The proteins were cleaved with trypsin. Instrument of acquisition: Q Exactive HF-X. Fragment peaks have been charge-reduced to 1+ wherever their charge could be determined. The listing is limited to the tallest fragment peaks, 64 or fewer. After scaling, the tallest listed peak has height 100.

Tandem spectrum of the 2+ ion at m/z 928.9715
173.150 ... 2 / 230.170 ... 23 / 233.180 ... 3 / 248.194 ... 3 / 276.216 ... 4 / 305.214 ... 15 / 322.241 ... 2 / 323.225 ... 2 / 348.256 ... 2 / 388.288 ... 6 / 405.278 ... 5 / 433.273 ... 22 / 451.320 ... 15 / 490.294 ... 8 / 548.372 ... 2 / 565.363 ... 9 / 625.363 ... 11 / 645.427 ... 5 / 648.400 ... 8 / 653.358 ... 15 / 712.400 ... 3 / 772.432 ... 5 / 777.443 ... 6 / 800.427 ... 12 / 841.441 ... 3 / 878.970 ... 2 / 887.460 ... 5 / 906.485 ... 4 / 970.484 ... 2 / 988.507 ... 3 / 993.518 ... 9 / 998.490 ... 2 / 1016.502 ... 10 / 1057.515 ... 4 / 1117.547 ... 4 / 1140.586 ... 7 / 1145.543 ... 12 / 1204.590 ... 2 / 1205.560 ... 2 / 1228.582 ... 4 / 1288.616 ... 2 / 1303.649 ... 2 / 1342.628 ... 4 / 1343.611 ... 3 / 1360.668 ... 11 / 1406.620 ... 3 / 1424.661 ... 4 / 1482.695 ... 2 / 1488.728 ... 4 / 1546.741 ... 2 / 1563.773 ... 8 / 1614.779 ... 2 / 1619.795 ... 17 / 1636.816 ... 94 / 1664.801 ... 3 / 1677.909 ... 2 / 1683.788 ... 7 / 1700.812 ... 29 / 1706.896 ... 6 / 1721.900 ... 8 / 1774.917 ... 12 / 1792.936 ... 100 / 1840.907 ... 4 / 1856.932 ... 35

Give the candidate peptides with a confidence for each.
(tmtpro)-QGYFSEEM(ox)NK(tmtpro) [0.99]

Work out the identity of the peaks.
305.214 → cleaved tag
405.278 → a1
433.273 → b1
451.320 → y1
490.294 → b2
565.363 → y2
625.363 → a3
648.400 → y3-CH4SO
653.358 → b3
712.400 → y3
772.432 → a4
777.443 → y4-CH4SO
800.427 → b4
841.441 → y4
887.460 → b5
906.485 → y5-CH4SO
970.484 → y5
988.507 → a6
993.518 → y6-CH4SO
998.490 → b6-H2O
1016.502 → b6
1057.515 → y6
1117.547 → a7
1140.586 → y7-CH4SO
1145.543 → b7
1204.590 → y7
1228.582 → b8-CH4SO
1303.649 → y8-CH4SO
1342.628 → b9-CH4SO
1360.668 → y9-CH4SO
1406.620 → b9
1424.661 → y9
1856.932 → prec

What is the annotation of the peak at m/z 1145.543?
The ion observed at m/z 1145.543 is b7. It represents the first 7 residues (QGYFSEE), charge 1+.